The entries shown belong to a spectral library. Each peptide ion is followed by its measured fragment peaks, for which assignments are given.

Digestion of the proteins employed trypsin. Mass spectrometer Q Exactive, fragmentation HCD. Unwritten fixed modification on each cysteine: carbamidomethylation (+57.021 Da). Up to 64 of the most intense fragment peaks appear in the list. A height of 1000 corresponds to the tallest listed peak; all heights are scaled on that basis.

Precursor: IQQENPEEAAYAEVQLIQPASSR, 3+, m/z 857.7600
    201.087 = 138 int EA
    207.112 = 70 int AY-28
    211.107 = 48
    214.155 = 52 a2
    225.123 = 65 b2-17
    227.102 = 73 int PE
    228.134 = 130 int VQ
    235.107 = 115 int AY
    242.149 = 219 b2
    243.133 = 79
    246.123 = 67
    247.107 = 65
    258.108 = 66 int QE
    262.150 = 52 y2
    264.134 = 83
    274.118 = 55
    292.128 = 53
    300.154 = 54 int AEV
    339.165 = 48
    341.218 = 51 int VQL
    349.182 = 80 y3
    356.145 = 151 int PEE
    364.149 = 116 int YAE
    370.208 = 63 b3
    372.151 = 89 int QEN
    388.186 = 58
    427.182 = 109 int PEEA
    484.719 = 148
    498.219 = 61 int PEEAA
    499.253 = 74 b4
    500.246 = 111 y5-17
    517.272 = 1000 y5
    520.238 = 197
    555.756 = 143
    573.323 = 69
    579.323 = 78
    596.266 = 54 b5-17
    613.293 = 182 b5
    627.319 = 78 y6-18
    628.303 = 110 y6-17
    637.287 = 96
    645.330 = 540 y6
    668.848 = 150
    672.806 = 57
    708.366 = 113
    758.414 = 722 y7
    821.450 = 112
    861.360 = 62
    871.498 = 380 y8
    950.494 = 87
    968.429 = 90 b8
    982.530 = 88 y9-17
    999.556 = 452 y9
    1039.468 = 103 b9
    1063.578 = 115
    1093.483 = 70 b10-17
    1098.625 = 156 y10
    1110.505 = 238 b10
    1227.668 = 136 y11
    1273.568 = 56 b11
    1298.708 = 95 y12
    1461.766 = 50 y13
    1462.771 = 57 y13 iso1
    1473.646 = 54 b13
Estimated probability: 0.99

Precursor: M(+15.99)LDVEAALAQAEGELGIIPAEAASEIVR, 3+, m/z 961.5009
    199.181 = 43
    200.103 = 51 int AQ
    201.087 = 34 int EA
    215.139 = 31
    233.132 = 43 a2
    258.108 = 36 int AEG
    261.127 = 58 b2
    272.175 = 47
    284.197 = 29 int LGI
    298.104 = 31
    298.140 = 52 int PAE
    300.171 = 32
    329.145 = 31 int QAE
    342.202 = 85 int EIV
    376.153 = 81 b3
    395.204 = 30
    430.216 = 30
    465.734 = 63
    475.222 = 47 b4
    512.237 = 52
    521.780 = 146 y10^2
    529.241 = 29
    565.285 = 53
    578.322 = 36 y11^2
    586.247 = 34
    603.345 = 40 y5
    604.265 = 40 b5
    673.295 = 36
    674.384 = 29 y6
    675.301 = 77 b6
    683.396 = 33
    699.333 = 31
    745.422 = 58 y7
    746.339 = 155 b7
    803.358 = 32
    841.412 = 30 b8-18
    859.424 = 137 b8
    869.440 = 43
    874.461 = 65 y8
    918.380 = 32
    930.460 = 99 b9
    945.497 = 53 y9
    1003.532 = 33 y20-18^2
    1009.564 = 34
    1017.449 = 34
    1042.552 = 1000 y10
    1058.522 = 73 b10
    1099.573 = 67
    1129.553 = 41 b11
    1146.500 = 29
    1155.637 = 260 y11
    1213.634 = 30
    1214.642 = 34
    1230.534 = 34
    1258.599 = 33 b12
    1268.721 = 76 y12
    1293.528 = 51
    1294.527 = 54
    1325.742 = 220 y13
    1342.657 = 37
    1438.823 = 31 y14
    1439.829 = 36 y14 iso1
    1444.662 = 41 b14
    1622.668 = 31
Estimated probability: 0.99

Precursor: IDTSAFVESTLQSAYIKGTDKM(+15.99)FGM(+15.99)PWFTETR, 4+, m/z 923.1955
    260.124 = 212 int TSA
    261.124 = 143
    268.093 = 192
    276.167 = 505 y2
    286.103 = 316
    298.212 = 481
    300.119 = 215
    306.145 = 303 int SAF
    310.176 = 164
    312.155 = 157 b3-18
    330.165 = 270 b3
    357.141 = 571
    367.234 = 147
    375.150 = 327 int DTSA
    376.187 = 181 int FVE
    381.177 = 173
    399.187 = 272 b4-18
    405.108 = 194
    405.212 = 196 y3
    407.192 = 175 int TSAF
    425.203 = 196
    447.188 = 143
    470.225 = 201 b5-18
    488.234 = 169 b5
    501.279 = 150
    504.210 = 147
    506.258 = 304 y4
    522.220 = 241
    617.293 = 181 b6-18
    635.305 = 145 b6
    653.327 = 195 y5
    688.364 = 187
    914.434 = 192
    918.399 = 170 y15^2
    936.457 = 1000 y7
    943.453 = 180
    980.463 = 143
    982.454 = 146 y16^2
    986.137 = 153 y25^3
    1007.499 = 147
    1019.157 = 163 y26^3
    1068.515 = 182
    1076.518 = 182 y9-64
    1077.488 = 278
    1092.542 = 247
    1120.539 = 174 y18^2
    1140.515 = 159 y9
    1148.526 = 510
    1167.565 = 277 y20-64^2
    1199.569 = 301 y20^2
    1223.586 = 310 y10-64
    1231.596 = 222 y21-64^2
    1261.608 = 181
    1263.596 = 228 y21^2
    1287.579 = 140 y10
    1288.628 = 208
    1348.645 = 201
    1370.633 = 139
    1371.655 = 165
    1382.678 = 298
    1435.676 = 402
    1447.199 = 303
    1478.700 = 149 y25^2
    1548.758 = 206
Estimated probability: 0.99

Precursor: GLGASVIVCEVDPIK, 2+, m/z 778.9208
    120.081 = 178
    129.102 = 131 y1-18
    130.086 = 54 y1-17
    136.075 = 161
    143.118 = 416 a2
    147.113 = 212 y1
    159.113 = 68 int SV-28
    169.133 = 121
    171.113 = 323 b2
    175.119 = 63
    183.149 = 138 int PI-28
    185.165 = 86
    187.107 = 56 int SV
    187.144 = 296
    197.128 = 170
    211.144 = 100 int PI
    215.139 = 152
    216.097 = 111 int GAS
    228.134 = 673 b3
    240.134 = 75
    254.149 = 67
    260.106 = 60 int VC
    260.196 = 64 y2
    269.161 = 67
    271.176 = 270 a4
    282.181 = 76 int SVI-18
    290.080 = 96 int CE
    294.180 = 60
    297.155 = 179
    299.171 = 145 b4
    300.191 = 77 int SVI
    315.165 = 87 int GASV
    339.202 = 95
    341.182 = 56
    353.218 = 73
    357.249 = 1000 y3
    358.208 = 97 a5
    365.217 = 77
    368.193 = 86 b5-18
    379.196 = 236
    386.203 = 85 b5
    389.148 = 145 int VCE
    396.223 = 223
    410.239 = 57
    439.266 = 88
    457.276 = 107 a6
    467.260 = 197 b6-18
    472.276 = 308 y4
    485.270 = 92 b6
    504.175 = 177 int CEVD
    509.307 = 66
    571.343 = 95 y5
    580.344 = 78 b7-18
    603.243 = 73
    700.386 = 137 y6
    716.326 = 63
    860.416 = 468 y7
    959.485 = 728 y8
    1072.568 = 792 y9
    1130.475 = 74
    1171.636 = 260 y10
    1258.670 = 394 y11
    1277.545 = 60
    1386.729 = 141 y13
Estimated probability: 0.99

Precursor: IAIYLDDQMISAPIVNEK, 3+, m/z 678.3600
    147.113 = 108 y1
    157.133 = 172 a2
    173.128 = 67 int IS-28
    175.119 = 92
    183.113 = 101 int IS-18
    183.149 = 209 int PI-28
    185.128 = 319 b2
    191.117 = 91
    199.180 = 142
    200.139 = 79
    201.123 = 78 int IS
    211.144 = 190 int PI
    217.133 = 235
    227.175 = 92
    228.134 = 121
    244.092 = 152 int DQ
    245.129 = 92
    249.159 = 169 int IY-28
    253.191 = 74
    256.129 = 63 int SAP
    258.144 = 108 y2-18
    276.155 = 95 y2
    277.154 = 166 int IY
    298.212 = 201 b3
    310.212 = 97 int PIV
    327.202 = 65 int IVN
    341.218 = 244
    348.191 = 133 int AIY
    350.205 = 312 y6^2
    359.119 = 133 int DDQ
    369.212 = 75 int ISAP
    373.170 = 94 y3-17
    390.197 = 393 y3
    424.255 = 93 int PIVN
    426.220 = 75
    433.280 = 90 a4
    461.275 = 225 b4
    472.203 = 66 int LDDQ
    489.266 = 410 y4
    507.207 = 81 int YLDD
    525.291 = 78
    549.313 = 80
    553.297 = 123 int PIVNE
    568.803 = 112
    569.304 = 117
    574.359 = 68 b5
    602.350 = 103 y5
    635.266 = 91
    699.402 = 1000 y6
    725.404 = 130
    770.438 = 209 y7
    804.414 = 64 b7
    819.387 = 120
    821.441 = 88
    838.488 = 197
    857.472 = 775 y8
    892.475 = 162
    898.435 = 84
    932.474 = 188 b8
    950.429 = 74
    970.556 = 221 y9
    1039.546 = 117
    1063.510 = 110 b9
    1101.596 = 65 y10
Estimated probability: 0.99